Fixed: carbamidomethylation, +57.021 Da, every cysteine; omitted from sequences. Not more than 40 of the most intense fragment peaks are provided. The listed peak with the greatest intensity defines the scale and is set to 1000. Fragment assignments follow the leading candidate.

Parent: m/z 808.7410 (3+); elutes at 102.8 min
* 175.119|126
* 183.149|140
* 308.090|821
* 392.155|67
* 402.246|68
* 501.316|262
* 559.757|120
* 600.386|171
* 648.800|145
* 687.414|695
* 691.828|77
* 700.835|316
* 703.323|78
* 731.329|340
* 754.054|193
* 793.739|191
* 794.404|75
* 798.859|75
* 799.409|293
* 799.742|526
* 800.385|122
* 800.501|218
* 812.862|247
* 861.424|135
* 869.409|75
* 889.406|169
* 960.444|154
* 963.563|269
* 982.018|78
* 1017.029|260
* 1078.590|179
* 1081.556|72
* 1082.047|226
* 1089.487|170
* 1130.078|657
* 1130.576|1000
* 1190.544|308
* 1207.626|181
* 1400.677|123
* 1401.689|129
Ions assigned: 175.119 y1, 402.246 y3, 501.316 y4, 600.386 y5, 687.414 y6, 800.501 y7, 963.563 y8, 1078.590 y9, 1207.626 y10, 1017.029 y17²⁺, 1081.556 y18²⁺, 1130.078 y19²⁺, 392.155 b3, 861.424 b7, 559.757 b9²⁺, 731.329 b12²⁺, 812.862 b13²⁺, 869.409 b14²⁺, 1130.576 y19²⁺ isotope
Candidate: (fo)-HPEAERLPCVEDYLSVVLNR
Confidence: 85%
Calculated mass: 2423.1903 Da; Precursor mass error: +4.5 ppm; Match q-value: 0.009; Order not shown by the fragments: A4-L7, P8-C9, L18-N19

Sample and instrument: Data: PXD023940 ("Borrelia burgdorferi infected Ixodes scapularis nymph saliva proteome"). The sample: organism: Ixodes scapularis; material: saliva. Peptides were produced with trypsin as the protease. What were the spectra measured on? Q Exactive.